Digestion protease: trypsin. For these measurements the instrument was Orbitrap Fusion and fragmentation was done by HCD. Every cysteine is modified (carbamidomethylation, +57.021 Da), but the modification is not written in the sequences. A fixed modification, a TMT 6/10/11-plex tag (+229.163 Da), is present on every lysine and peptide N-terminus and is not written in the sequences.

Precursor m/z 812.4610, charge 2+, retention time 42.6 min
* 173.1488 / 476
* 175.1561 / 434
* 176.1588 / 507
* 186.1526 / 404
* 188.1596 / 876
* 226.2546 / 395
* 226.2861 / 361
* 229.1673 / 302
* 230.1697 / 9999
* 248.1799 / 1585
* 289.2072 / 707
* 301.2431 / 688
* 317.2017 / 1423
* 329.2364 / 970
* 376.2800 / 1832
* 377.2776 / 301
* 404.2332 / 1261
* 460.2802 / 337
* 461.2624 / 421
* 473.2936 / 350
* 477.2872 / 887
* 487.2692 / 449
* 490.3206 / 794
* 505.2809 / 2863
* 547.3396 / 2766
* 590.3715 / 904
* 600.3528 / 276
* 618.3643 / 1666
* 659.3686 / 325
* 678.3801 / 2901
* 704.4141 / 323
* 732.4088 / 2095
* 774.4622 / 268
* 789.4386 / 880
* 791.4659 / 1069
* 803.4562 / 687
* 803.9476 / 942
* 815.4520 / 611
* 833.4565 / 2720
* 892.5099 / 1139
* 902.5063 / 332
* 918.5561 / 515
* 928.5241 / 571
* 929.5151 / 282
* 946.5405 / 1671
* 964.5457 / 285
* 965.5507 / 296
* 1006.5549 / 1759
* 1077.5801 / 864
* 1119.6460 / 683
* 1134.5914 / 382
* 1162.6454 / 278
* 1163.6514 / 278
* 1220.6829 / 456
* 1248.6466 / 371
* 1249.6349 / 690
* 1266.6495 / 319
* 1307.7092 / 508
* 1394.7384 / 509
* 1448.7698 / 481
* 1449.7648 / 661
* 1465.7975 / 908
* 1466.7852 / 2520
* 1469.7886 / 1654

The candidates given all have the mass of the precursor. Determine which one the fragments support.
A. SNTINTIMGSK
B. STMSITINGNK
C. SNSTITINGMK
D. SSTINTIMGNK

Result: D, SSTINTIMGNK.

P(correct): 99%
Fragment annotation: 230.1697: intact tag; 289.2072: a1; 317.2017: b1; 376.2800: y1; 404.2332: b2; 473.2936: y2-NH3; 477.2872: a3; 487.2692: b3-H2O; 490.3206: y2; 505.2809: b3; 547.3396: y3; 590.3715: a4; 600.3528: b4-H2O; 618.3643: b4; 678.3801: y4; 704.4141: a5; 732.4088: b5; 791.4659: y5; 803.4562: prec-H2O(2+); 803.9476: prec-NH3(2+); 815.4520: b6-H2O; 833.4565: b6; 892.5099: y6; 928.5241: b7-H2O; 929.5151: b7-NH3; 946.5405: b7; 1006.5549: y7; 1077.5801: b8; 1119.6460: y8; 1134.5914: b9; 1220.6829: y9; 1248.6466: b10; 1307.7092: y10